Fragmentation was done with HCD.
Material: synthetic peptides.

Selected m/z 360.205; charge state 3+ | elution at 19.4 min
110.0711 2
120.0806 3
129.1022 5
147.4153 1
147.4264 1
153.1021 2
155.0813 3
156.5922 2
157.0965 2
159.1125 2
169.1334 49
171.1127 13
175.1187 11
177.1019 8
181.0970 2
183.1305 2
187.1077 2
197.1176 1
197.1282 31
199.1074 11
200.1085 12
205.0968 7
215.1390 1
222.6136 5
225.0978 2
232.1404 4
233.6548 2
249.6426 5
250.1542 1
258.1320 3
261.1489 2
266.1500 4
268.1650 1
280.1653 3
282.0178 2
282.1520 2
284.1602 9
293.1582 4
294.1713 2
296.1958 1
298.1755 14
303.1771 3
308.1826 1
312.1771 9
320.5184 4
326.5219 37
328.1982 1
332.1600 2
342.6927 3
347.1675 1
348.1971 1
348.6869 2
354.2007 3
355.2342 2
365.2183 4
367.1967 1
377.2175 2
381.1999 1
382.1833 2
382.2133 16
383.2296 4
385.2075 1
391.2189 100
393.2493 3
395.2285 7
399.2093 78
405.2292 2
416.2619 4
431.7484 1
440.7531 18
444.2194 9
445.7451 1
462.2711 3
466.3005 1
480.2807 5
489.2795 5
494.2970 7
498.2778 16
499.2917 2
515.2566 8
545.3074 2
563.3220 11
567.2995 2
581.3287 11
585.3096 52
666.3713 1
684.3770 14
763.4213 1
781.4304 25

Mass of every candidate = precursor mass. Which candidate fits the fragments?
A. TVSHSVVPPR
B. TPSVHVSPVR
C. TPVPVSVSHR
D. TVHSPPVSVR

C, that is, TPVPVSVSHR. b and y ions matched: 2 for A, 5 for B, 20 for C and 2 for D.

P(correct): 0.99
Fragment ions: immonium H (110.0711), y2^2 (156.5922), int VS-CO (159.1125), int PV-CO (169.1334), a2 (171.1127), y1 (175.1187), b2-H2O (181.0970), int VS (187.1077), int PV (197.1282), b2 (199.1074), y3^2 (200.1085), int SH (225.0978), y4^2 (249.6426), y7^3 (261.1489), int PVS-H2O (266.1500), b3-H2O (280.1653), int PVS (284.1602), y5^2 (293.1582), y8^3 (294.1713), int VPV (296.1958), b3 (298.1755), y2 (312.1771), y9^3 (326.5219), y6^2 (342.6927), precursor-H2O^3 (354.2007), b4-H2O (377.2175), y3-H2O (381.1999), y3-NH3 (382.1833), y7-H2O^2 (382.2133), int VPVS (383.2296), y7^2 (391.2189), int PVPV (393.2493), b4 (395.2285), y3 (399.2093), y8-H2O^2 (431.7484), y8^2 (440.7531), a5 (466.3005), int PVPVS (480.2807), y9^2 (489.2795), b5 (494.2970), y4 (498.2778), b6-H2O (563.3220), y5-H2O (567.2995), b6 (581.3287), y5 (585.3096), y6-H2O (666.3713), y6 (684.3770), y7-H2O (763.4213), y7 (781.4304)